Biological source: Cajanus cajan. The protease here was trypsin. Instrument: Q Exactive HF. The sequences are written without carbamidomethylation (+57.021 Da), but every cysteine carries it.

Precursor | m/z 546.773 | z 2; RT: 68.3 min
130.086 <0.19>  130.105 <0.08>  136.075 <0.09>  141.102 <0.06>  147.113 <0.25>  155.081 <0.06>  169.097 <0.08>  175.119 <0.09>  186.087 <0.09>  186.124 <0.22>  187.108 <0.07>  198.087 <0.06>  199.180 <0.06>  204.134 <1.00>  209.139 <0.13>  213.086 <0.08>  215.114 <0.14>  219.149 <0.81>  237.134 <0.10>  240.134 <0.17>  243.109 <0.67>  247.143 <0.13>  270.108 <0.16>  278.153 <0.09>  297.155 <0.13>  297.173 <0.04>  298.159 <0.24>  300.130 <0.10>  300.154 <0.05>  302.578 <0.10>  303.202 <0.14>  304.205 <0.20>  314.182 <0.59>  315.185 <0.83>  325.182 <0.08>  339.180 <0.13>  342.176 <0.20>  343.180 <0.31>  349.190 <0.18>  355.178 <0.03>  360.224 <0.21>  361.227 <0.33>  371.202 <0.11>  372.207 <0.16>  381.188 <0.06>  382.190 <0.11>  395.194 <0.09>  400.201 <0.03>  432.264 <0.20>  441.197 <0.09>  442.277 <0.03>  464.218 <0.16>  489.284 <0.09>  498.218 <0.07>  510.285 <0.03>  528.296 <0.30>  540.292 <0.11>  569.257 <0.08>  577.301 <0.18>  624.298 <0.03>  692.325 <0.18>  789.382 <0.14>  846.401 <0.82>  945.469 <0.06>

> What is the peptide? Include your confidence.
FVGPDLDAMK
Match confidence: 99%
Close rivals: none

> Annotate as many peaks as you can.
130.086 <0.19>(y1-NH3+)  130.105 <0.08>(?)  136.075 <0.09>(?)  141.102 <0.06>(?)  147.113 <0.25>(y1+)  155.081 <0.06>(?)  169.097 <0.08>(?)  175.119 <0.09>(?)  186.087 <0.09>(?)  186.124 <0.22>(?)  187.108 <0.07>(?)  198.087 <0.06>(?)  199.180 <0.06>(?)  204.134 <1.00>(?)  209.139 <0.13>(?)  213.086 <0.08>(?)  215.114 <0.14>(?)  219.149 <0.81>(a2+)  237.134 <0.10>(?)  240.134 <0.17>(?)  243.109 <0.67>(?)  247.143 <0.13>(b2+)  270.108 <0.16>(GPD internal)  278.153 <0.09>(y2+)  297.155 <0.13>(?)  297.173 <0.04>(?)  298.159 <0.24>(?)  300.130 <0.10>(?)  300.154 <0.05>(LDA internal)  302.578 <0.10>(?)  303.202 <0.14>(?)  304.205 <0.20>(?)  314.182 <0.59>(?)  315.185 <0.83>(?)  325.182 <0.08>(?)  339.180 <0.13>(?)  342.176 <0.20>(?)  343.180 <0.31>(?)  349.190 <0.18>(y3+)  355.178 <0.03>(?)  360.224 <0.21>(?)  361.227 <0.33>(?)  371.202 <0.11>(?)  372.207 <0.16>(?)  381.188 <0.06>(?)  382.190 <0.11>(?)  395.194 <0.09>(y7++)  400.201 <0.03>(?)  432.264 <0.20>(?)  441.197 <0.09>(PDLD internal)  442.277 <0.03>(?)  464.218 <0.16>(y4+)  489.284 <0.09>(?)  498.218 <0.07>(?)  510.285 <0.03>(?)  528.296 <0.30>(?)  540.292 <0.11>(?)  569.257 <0.08>(?)  577.301 <0.18>(y5+)  624.298 <0.03>(?)  692.325 <0.18>(y6+)  789.382 <0.14>(y7+)  846.401 <0.82>(y8+)  945.469 <0.06>(y9+)

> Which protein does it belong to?
26S proteasome non-ATPase regulatory subunit 11 (KK1_009372, A0A151TT09), residues 278 to 287.

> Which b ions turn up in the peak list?
b2.